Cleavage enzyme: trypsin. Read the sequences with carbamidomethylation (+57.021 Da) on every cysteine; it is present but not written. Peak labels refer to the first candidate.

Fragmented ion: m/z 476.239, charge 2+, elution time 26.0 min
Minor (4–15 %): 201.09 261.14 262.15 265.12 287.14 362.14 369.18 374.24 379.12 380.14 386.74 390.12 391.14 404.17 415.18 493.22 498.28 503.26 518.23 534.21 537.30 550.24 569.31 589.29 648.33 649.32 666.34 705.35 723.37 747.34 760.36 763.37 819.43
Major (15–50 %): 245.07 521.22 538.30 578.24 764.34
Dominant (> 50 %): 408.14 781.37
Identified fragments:
781.37 y6
408.14 internal-DEY
521.22 internal-IDEY
764.34 y6-NH3
578.24 b5
537.30 y4
374.24 y3
550.24 a5
415.18 b4
666.34 y5
390.12 internal-DEY-H2O
649.32 y5-NH3
648.33 y5-H2O
Putative IDs: {"GIDEYLKN": "secure"}
Chemical formula: C42H66N10O15; Share of listed intensity explained: 60%; Cleavages seen: 4 of 7; Neutral mass: 950.463 Da; Stretches of unproven order: G1-I2, L6-N8